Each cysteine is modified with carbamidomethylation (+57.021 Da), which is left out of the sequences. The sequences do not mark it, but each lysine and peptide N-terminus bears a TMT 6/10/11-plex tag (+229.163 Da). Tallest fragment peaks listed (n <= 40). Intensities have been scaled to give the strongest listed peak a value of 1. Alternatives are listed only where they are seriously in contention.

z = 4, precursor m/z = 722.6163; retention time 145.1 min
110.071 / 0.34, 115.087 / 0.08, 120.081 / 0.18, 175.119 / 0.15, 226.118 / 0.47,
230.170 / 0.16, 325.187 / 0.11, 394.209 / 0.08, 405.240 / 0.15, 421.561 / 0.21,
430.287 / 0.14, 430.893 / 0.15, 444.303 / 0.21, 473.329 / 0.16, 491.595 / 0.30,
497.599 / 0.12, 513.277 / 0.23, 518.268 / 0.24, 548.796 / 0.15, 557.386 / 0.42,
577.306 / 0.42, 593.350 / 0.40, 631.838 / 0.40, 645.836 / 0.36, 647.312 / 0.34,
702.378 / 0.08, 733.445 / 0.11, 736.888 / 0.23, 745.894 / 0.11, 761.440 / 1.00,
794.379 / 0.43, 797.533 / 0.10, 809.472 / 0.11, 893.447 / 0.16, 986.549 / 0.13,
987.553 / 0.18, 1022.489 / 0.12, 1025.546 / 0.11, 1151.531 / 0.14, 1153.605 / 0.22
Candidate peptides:
  TLLHDTDAGHLSFVEEVFENQTR - 99%
Modified residues: only the fixed ones | Precursor mass error: +0.3 ppm | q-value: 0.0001 | Measured neutral mass: 2886.436 Da | Order not shown by the fragments: T1-L2, H4-D5, T6-D7, F13-V14, N20-T22
Assigned peaks: 794.379: y6, 577.306: b9^2+, 557.386: b3, 645.836: b10^2+, 110.071: Imm-H, 647.312: y5, 518.268: y4, 513.277: b7^2+, 736.888: b12-H2O^2+, 1153.605: b9, 444.303: b2, 120.081: Imm-F, 893.447: y7, 230.170: whole tag, 405.240: b5^2+, 175.119: y1, 548.796: b8^2+, 430.893: b10^3+, 1151.531: y9, 497.599: b12^3+, 1022.489: y8, 745.894: b12^2+, 809.472: b5, 1025.546: b7, 702.378: b11^2+

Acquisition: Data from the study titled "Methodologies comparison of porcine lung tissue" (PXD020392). The material is from Sus scrofa domesticus. Digested with trypsin. Spectra were acquired by HCD fragmentation; the instrument was Orbitrap Fusion Lumos.